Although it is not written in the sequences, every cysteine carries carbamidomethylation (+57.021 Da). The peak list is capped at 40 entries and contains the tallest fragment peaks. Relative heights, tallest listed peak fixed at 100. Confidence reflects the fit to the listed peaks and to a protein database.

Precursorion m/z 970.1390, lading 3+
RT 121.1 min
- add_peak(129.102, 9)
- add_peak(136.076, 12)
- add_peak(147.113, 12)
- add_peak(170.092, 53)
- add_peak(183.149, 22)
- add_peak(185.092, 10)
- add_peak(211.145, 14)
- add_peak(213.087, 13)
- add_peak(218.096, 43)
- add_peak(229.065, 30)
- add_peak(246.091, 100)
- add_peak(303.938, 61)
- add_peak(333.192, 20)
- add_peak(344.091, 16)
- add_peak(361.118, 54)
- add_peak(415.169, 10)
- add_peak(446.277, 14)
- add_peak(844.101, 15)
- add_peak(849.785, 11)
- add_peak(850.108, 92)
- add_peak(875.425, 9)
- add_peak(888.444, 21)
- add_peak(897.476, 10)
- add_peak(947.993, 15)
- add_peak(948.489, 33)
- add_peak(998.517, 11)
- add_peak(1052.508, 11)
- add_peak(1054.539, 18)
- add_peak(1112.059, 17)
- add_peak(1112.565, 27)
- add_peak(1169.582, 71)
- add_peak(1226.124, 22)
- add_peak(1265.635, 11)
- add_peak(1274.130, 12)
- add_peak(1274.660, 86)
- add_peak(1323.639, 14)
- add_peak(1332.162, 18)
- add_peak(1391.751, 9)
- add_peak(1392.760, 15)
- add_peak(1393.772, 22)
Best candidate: NMDPLN[Deamidated]DNVTSLLNASSDKFVADLWK (about even) or NMDPLNDN[Deamidated]VTSLLNASSDKFVADLWK (less likely) or NMDPLNDNVTSLLN[Deamidated]ASSDKFVADLWK (less likely)
Localization is not certain.
From protein: Myosin-11 (Myh11, O08638); Species: Mus musculus; Observed mass: 2907.395 Da
Fragment assignments (first sequence): 246.091 (b(2)) | 850.108 (y(23)^3) | 1274.660 (y(23)^2) | 1169.582 (y(21)^2) | 361.118 (b(3)) | 218.096 (a(2)) | 948.489 (y(17)^2 isotope) | 229.065 (b(2)-NH3) | 1112.565 (y(20)^2 isotope) | 1226.124 (y(22)^2) | 183.149 (PL-CO internal) | 888.444 (y(24)^3) | 333.192 (y(2)) | 1332.162 (y(24)^2) | 1112.059 (y(20)^2) | 344.091 (b(3)-NH3) | 947.993 (y(17)^2) | 211.145 (PL internal) | 446.277 (y(3)) | 1323.639 (y(24)-NH3^2) | 213.087 (DP internal) | 147.113 (y(1)) | 1265.635 (y(23)-H2O^2) | 185.092 (DP-CO internal) | 897.476 (y(16)^2) | 129.102 (y(1)-H2O)

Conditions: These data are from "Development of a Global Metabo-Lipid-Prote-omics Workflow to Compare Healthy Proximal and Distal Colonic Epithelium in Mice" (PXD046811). The sample was obtained from Mus musculus. Conditions of this sample: genotype: wild type; health: healthy. Proteins were cut into peptides with trypsin. These are HCD spectra acquired on Q Exactive HF-X.